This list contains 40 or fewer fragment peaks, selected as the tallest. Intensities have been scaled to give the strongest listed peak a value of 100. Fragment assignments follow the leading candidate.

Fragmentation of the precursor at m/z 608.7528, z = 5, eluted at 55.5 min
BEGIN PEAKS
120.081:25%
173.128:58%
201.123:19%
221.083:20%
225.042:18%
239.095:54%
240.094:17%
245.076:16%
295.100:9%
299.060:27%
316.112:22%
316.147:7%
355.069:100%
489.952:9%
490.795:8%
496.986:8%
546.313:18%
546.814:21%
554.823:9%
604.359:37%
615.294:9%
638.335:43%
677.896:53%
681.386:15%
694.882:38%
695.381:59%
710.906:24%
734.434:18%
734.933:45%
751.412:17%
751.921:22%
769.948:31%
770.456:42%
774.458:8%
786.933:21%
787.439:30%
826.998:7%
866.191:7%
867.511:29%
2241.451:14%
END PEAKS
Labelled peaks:
  867.511 y8
  490.795 y9^2
  554.823 y10^2
  604.359 y11^2
  677.896 y12^2
  734.434 y13^2
  489.952 y13^3
  769.948 y14^2
  201.123 b2
  316.147 b3
  615.294 b6
  638.335 b13^2
  694.882 b14^2
  751.412 b15^2
  786.933 b16^2
  546.313 y10-NH3^2
  173.128 a2
  245.076 internal-DE
  316.112 internal-DEA
  120.081 imm. F
  546.814 y10-NH3^2 isotope
  695.381 b14^2 isotope
  770.456 y14^2 isotope
  787.439 b16^2 isotope
Putative peptide: SIDEAVGKPHGIAIIALFVQIGKEHVGLK
Posterior probability: 0.90
Molecular formula: C140H231N37O38 | Calculated mass: 3038.7281 Da | Cleavages seen: 12 of 28 | Source protein: Carbonic anhydrase-related protein (CA8, P35219) | Organism: Homo sapiens | Stretches of unproven order: S1-I2, E4-V6, G7-A13, G22-K29

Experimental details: Sample source (organism): Homo sapiens. Frag. method: HCD.